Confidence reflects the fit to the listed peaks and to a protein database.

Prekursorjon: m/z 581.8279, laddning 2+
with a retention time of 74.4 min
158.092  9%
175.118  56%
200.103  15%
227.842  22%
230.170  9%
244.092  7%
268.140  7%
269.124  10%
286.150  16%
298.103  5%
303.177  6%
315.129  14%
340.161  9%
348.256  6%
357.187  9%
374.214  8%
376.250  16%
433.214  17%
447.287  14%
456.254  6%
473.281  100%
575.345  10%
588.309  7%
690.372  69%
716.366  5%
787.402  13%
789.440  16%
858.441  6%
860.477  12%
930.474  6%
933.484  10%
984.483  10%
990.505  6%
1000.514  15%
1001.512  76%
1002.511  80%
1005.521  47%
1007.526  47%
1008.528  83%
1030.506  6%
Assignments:
y1	175.118
y2	303.177
y3	374.214
y4	473.281
y5	588.309
y6	716.366
y7	787.402
b1	376.250
b2	447.287
b3	575.345
b4	690.372
b5	789.440
b6	860.477
y1-NH3	158.092
y2-NH3	286.150
y3-NH3	357.187
y4-NH3	456.254
a1	348.256
internal AQ	200.103
internal QD	244.092
internal AQD	315.129
Possible identities:
* (+304.21)-AAQDVAQR (very high)
Mods: a TMTpro tag on the N-terminus | Molecular formula: C42[13C]7H84N14[15N]2O16 | Matched intensity: 47% | Residues the ladder does not order: none

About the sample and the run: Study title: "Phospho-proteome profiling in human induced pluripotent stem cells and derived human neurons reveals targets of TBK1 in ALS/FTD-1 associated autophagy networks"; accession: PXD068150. The sample was taken from Homo sapiens. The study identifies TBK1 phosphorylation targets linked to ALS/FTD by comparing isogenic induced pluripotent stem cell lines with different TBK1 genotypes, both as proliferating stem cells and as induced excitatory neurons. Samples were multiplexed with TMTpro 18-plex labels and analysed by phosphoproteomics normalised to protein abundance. Sample conditions: method: TMTpro 18-plex, Orbitrap HCD MS2. The enzyme used for digestion was trypsin. MS2 fragmentation method: HCD.